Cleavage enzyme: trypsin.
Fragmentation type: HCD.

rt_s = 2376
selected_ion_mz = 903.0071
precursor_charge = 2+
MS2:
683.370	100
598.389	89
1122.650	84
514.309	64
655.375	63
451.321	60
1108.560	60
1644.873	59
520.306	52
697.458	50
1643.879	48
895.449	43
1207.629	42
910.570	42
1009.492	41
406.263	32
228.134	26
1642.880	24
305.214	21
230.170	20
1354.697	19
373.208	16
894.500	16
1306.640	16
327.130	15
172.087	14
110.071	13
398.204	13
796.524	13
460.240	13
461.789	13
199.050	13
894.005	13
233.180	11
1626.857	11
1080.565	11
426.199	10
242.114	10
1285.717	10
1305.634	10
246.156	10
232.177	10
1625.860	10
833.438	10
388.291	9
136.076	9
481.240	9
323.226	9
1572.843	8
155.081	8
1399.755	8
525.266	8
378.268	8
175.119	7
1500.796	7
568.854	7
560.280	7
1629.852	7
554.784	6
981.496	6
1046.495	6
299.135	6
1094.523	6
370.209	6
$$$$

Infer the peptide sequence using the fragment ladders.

In neutral form, the 2+ precursor at m/z 903.0071 has a mass of 1804.000 Da.

Take water plus a proton (19.018) as the start and read the y series from the C-terminus:
y1 451.321: +432.303 = K(+304.21)
y2 598.389: +147.068 = F
y3 697.458: +99.069 = V
y4 796.524: +99.066 = V
y5 910.570: +114.046 = N
y7 1122.650: +212.080 = possibly D + P (order not shown)
y8 1285.717: +163.067 = Y
y9 1399.755: +114.038 = N
Remaining mass between the last y ion and MH+: 405.25 = T with the terminal +304.21

b ladder, starting at 1.007 for a proton, read from the N-terminus:
b1 406.263: +405.256 = T with the terminal +304.21
b2 520.306: +114.043 = N
b3 683.370: +163.064 = Y
b5 895.449: +212.079 = possibly D + P (order not shown)
b6 1009.492: +114.043 = N
b7 1108.560: +99.068 = V
b8 1207.629: +99.069 = V
b9 1354.697: +147.068 = F
What is left from the last b ion to MH+ less water: 432.30 = K(+304.21)

These steps get as far as [+304.2071]-TNY[212.079 Da]NVVFK[+304.2071], leaving the gaps open.

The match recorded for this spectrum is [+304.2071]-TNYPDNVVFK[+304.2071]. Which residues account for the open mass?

The gap of 212.079 is PD, calculated 212.080.
Peptide mass: 1804.002 Da (calculated).

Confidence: near certain, 99%
Annotated peaks:
Imm-Y: 136.08
cleaved tag: 305.21
internal PDN: 327.13
a1: 378.27
b1: 406.26
internal PDNV: 426.20
y1: 451.32
b2: 520.31
internal PDNVV: 525.27
y2: 598.39
a3: 655.38
b3: 683.37
y3: 697.46
y4: 796.52
p-H2O^2+: 894.01
p-NH3^2+: 894.50
b5: 895.45
y5: 910.57
a6: 981.50
b6: 1009.49
a7: 1080.57
b7: 1108.56
y7: 1122.65
b8: 1207.63
y8: 1285.72
b9: 1354.70
y9: 1399.76